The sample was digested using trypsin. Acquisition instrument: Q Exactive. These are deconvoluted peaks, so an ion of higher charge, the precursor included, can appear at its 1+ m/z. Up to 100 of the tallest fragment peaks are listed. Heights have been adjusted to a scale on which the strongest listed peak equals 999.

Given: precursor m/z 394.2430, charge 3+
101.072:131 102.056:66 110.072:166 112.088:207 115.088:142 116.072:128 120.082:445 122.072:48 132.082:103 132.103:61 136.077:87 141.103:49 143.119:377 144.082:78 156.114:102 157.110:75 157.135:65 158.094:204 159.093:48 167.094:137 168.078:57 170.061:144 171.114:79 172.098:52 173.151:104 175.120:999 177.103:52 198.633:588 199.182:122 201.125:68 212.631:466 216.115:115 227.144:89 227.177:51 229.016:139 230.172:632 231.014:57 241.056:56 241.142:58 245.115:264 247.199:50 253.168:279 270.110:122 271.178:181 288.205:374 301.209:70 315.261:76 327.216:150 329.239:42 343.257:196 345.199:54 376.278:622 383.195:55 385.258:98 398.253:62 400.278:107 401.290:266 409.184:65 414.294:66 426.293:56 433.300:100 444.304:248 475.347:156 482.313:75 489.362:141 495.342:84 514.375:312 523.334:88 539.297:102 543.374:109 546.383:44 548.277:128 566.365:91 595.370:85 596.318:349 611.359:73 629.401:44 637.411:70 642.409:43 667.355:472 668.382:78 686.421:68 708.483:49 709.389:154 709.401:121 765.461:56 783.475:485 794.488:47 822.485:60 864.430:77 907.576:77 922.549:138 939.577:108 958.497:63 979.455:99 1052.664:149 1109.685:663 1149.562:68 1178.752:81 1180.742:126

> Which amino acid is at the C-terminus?
That is arginine (R).

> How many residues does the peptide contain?
11 residues long.

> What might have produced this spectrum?
AGIRPGDIILR, confident

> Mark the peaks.
175.120 (y1); 288.205 (y2); 401.290 (y3); 514.375 (y4); 629.401 (y5); 686.421 (y6); 783.475 (y7); 939.577 (y8); 1052.664 (y9); 1109.685 (y10); 398.253 (b4); 667.355 (b7); 157.110 (y1-H2O); 158.094 (y1-NH3); 271.178 (y2-NH3); 765.461 (y7-H2O); 922.549 (y8-NH3); 101.072 (a2); 270.110 (PGD internal); 327.216 (GIR internal); 383.195 (PGDI internal); 112.088 (immonium R-NH3)

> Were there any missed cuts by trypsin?
There are none.